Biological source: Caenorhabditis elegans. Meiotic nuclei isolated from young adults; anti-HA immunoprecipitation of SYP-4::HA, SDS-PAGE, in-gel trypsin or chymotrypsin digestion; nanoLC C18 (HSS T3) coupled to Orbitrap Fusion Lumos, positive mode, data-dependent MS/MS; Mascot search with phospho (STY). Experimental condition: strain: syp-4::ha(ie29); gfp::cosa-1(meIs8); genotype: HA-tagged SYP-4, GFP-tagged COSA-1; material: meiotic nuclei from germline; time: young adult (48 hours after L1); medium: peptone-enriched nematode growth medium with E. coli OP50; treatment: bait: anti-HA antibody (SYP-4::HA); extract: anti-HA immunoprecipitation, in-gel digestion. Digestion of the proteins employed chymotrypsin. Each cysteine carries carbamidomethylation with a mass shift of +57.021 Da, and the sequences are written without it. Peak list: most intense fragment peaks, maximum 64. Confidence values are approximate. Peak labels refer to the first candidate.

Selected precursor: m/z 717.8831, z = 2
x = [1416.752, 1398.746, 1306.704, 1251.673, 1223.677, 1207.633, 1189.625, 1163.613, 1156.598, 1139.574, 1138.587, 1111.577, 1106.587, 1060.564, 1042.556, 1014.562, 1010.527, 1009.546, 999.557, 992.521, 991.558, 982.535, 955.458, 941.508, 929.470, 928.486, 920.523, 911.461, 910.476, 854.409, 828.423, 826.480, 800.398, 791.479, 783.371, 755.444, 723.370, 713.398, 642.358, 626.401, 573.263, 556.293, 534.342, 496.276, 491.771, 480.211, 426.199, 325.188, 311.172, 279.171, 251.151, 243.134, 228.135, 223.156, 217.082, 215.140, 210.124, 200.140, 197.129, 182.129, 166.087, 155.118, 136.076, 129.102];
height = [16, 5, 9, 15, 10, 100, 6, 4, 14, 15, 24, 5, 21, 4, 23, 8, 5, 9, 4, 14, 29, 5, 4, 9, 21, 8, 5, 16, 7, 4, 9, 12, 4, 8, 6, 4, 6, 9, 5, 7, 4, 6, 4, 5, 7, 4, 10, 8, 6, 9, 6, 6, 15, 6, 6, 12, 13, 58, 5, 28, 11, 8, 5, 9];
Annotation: 166.09 [y1], 279.17 [y2], 791.48 [y6], 920.52 [y7], 991.56 [y8], 1106.59 [y9], 1207.63 [y10], 1306.70 [y11], 228.14 [b2], 800.40 [b7], 928.49 [b8], 1156.60 [b10], 1189.63 [y10-H2O], 210.12 [b2-H2O], 311.17 [b3-H2O], 426.20 [b4-H2O], 783.37 [b7-NH3], 910.48 [b8-H2O], 911.46 [b8-NH3], 1009.55 [b9-H2O], 1010.53 [b9-NH3], 1138.59 [b10-H2O], 1139.57 [b10-NH3], 1251.67 [b11-H2O], 200.14 [a2], 215.14 [internal-EI-CO], 217.08 [internal-TD], 243.13 [internal-EI]
Plausible peptides:
- QVTDAERKVEIF [0.99]
Modifications: none; Theoretical neutral mass: 1433.7514 Da; Mass error: +0.1 ppm; Share of listed intensity explained: 60%; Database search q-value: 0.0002; Protein: Large ribosomal subunit protein eL13 (rpl-13, P91128); Residues: 168-179; Protein's organism: Caenorhabditis elegans; Order taken from the database: V9-E10